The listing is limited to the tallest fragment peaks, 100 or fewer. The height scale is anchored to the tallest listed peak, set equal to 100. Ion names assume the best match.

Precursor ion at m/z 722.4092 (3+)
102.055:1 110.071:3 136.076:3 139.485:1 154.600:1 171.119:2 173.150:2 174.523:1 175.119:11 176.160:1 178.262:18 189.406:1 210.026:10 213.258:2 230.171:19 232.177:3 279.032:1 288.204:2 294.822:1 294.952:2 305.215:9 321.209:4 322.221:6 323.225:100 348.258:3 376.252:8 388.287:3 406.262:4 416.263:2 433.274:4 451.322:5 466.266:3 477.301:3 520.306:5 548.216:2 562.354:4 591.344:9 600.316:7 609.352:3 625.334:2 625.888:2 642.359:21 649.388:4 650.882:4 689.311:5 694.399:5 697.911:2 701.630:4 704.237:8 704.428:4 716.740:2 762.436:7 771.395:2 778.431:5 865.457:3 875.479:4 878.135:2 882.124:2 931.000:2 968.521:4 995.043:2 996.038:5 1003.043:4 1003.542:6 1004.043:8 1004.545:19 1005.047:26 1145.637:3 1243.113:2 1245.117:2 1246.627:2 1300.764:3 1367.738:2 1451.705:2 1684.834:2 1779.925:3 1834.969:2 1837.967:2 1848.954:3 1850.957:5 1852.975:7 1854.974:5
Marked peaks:
642.359	y5
175.119	y1
305.215	intact tag
762.436	b8 2+
694.399	y9 2+
778.431	b4
875.479	b10 2+
650.882	y8 2+
649.388	b3
562.354	b2
1300.764	y8
865.457	b5
416.263	y3
931.000	b11-NH3 2+
288.204	y2
697.911	b7 2+
625.334	y5-NH3
771.395	y6
716.740	precursor-NH3 3+
102.055	a1
Peptide: [Acetyl]-SK[TMTpro]SESPK[TMTpro]EPEQLR
Estimated confidence: 99%
Competing matches: none
Modified residues: acetylation on the N-terminus, a TMTpro tag on K2 and a TMTpro tag on K7
Formula: C81[13C]14H159N21[15N]4O31
Precursor mass error: +3.4 ppm
Backbone bonds with an ion: 9 of 12
Protein: Heterogeneous nuclear ribonucleoprotein A1 (Hnrnpa1, P49312)
Order taken from the database: S1-K2, P6-K7, P9-E10

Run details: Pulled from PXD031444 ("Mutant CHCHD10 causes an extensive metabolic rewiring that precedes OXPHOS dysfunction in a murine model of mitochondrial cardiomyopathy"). The sample was obtained from Mus musculus. Sample details: material: heart. Proteolytic enzyme: trypsin. Instrument: Orbitrap Fusion Lumos; fragmentation: HCD.